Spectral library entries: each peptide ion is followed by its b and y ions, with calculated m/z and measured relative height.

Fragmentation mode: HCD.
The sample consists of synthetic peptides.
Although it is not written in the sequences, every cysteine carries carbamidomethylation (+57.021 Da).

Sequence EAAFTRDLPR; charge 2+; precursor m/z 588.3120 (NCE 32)
175.119: 3798 y1
201.087: 1600 b2
272.124: 1000 b3
272.172: 1999 y2
379.219: 300 y6^2
385.256: 9999 y3
452.754: 400 y7^2
488.272: 400 y8^2
500.283: 900 y4
523.791: 4599 y9^2
676.341: 500 b6
791.368: 8998 b7
904.452: 1500 b8
1001.505: 800 b9

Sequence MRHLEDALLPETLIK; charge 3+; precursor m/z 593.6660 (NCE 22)
147.113: 200 y1
334.171: 600 b5^2
350.716: 2400 y6^2
391.684: 1100 b6^2
407.258: 1000 y7^2
425.208: 100 b3
427.203: 4499 b7^2
474.329: 200 y4
483.745: 7099 b8^2
538.292: 200 b4
540.287: 5000 b9^2
603.371: 100 y5
667.334: 100 b5
700.424: 9999 y6
760.401: 100 b13^2
782.361: 200 b6
813.508: 2099 y7
853.398: 1500 b7
926.592: 600 y8
966.483: 2700 b8
997.629: 200 y9
1079.567: 900 b9
1112.656: 200 y10

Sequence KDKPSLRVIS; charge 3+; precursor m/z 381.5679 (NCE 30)
106.050: 9999 y1
219.134: 909 y2
244.129: 2363 b2
372.224: 1273 b3
386.240: 3456 y7^2
413.251: 2727 b7^2
450.287: 909 y8^2
462.785: 2182 b8^2
474.303: 3090 y4
507.801: 3272 y9^2
519.327: 2546 b9^2
587.388: 2727 y5
674.420: 2727 y6
771.472: 6727 y7

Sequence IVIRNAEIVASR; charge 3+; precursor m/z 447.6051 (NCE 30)
175.119: 1200 y1
213.160: 1100 b2
216.632: 200 y4^2
262.151: 500 y2
333.188: 2900 y3
398.737: 200 b7^2
432.257: 3701 y4
455.279: 200 b8^2
508.286: 500 y9^2
545.341: 1899 y5
564.828: 9999 y10^2
596.388: 200 b5
614.362: 5097 y11^2
667.425: 400 b6
674.383: 300 y6
796.468: 2700 b7
859.463: 200 y8
909.552: 700 b8

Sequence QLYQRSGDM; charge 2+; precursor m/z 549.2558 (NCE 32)
150.058: 2300 y1
242.150: 700 b2
265.085: 600 y2
322.107: 200 y3
405.213: 400 b3
428.685: 400 y7^2
474.730: 2600 b8^2
565.240: 3100 y5
693.298: 3798 y6
833.426: 200 b7
856.362: 9999 y7
948.453: 600 b8
969.446: 1000 y8

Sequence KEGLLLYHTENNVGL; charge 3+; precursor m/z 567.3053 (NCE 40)
132.102: 9999 y1
189.123: 7201 y2
258.145: 1100 b2
315.166: 400 b3
428.250: 1200 b4
477.774: 700 b8^2
528.298: 800 b9^2
541.334: 1300 b5
592.819: 900 b10^2
649.841: 2300 b11^2
654.419: 800 b6
693.375: 200 y12^2
706.862: 1300 b12^2
817.482: 1400 b7
954.541: 900 b8
1055.588: 300 b9

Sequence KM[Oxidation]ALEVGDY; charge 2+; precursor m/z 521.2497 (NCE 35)
182.081: 9999 y1
276.138: 400 b2
295.154: 200 b5^2
297.108: 2400 y2
347.175: 400 b3
354.130: 400 y3
453.198: 300 y4
460.259: 800 b4
589.301: 2900 b5
688.370: 900 b6
745.391: 500 b7
860.418: 1400 b8

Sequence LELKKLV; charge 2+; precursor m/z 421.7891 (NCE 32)
118.086: 3401 y1
231.170: 1300 y2
243.134: 9999 b2
300.726: 1899 y5^2
306.708: 400 b5^2
359.265: 7900 y3
363.250: 1200 b6^2
365.247: 1300 y6^2
484.313: 500 b4
487.360: 4899 y4
600.444: 6699 y5
612.408: 5698 b5
725.492: 1899 b6
729.487: 3899 y6

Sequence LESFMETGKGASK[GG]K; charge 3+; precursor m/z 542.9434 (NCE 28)
147.113: 600 y1
243.134: 3601 b2
330.166: 400 b3
389.251: 300 y2
445.756: 400 y8^2
476.283: 300 y3
510.278: 700 y9^2
547.320: 200 y4
575.798: 1700 y10^2
604.341: 1100 y5
649.332: 1300 y11^2
692.848: 9999 y12^2
732.436: 200 y6
757.369: 2600 y13^2
789.458: 700 y7
890.505: 800 y8
1019.548: 500 y9
1150.589: 300 y10
1238.572: 100 b12

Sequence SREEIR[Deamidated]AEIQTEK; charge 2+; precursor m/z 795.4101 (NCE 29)
147.113: 5000 y1
244.140: 600 b2
276.155: 3501 y2
377.203: 9999 y3
486.741: 800 b8^2
502.226: 3200 b4
505.262: 4699 y4
543.283: 1600 b9^2
615.310: 3401 b5
618.346: 6298 y5
657.836: 900 b11^2
747.388: 3000 y6
751.894: 900 y12^2
772.395: 2900 b6
818.425: 7299 y7
843.432: 2199 b7
972.474: 8398 b8
975.511: 700 y8
1085.559: 7299 b9
1213.617: 6098 b10
1314.665: 2600 b11
1443.707: 3899 b12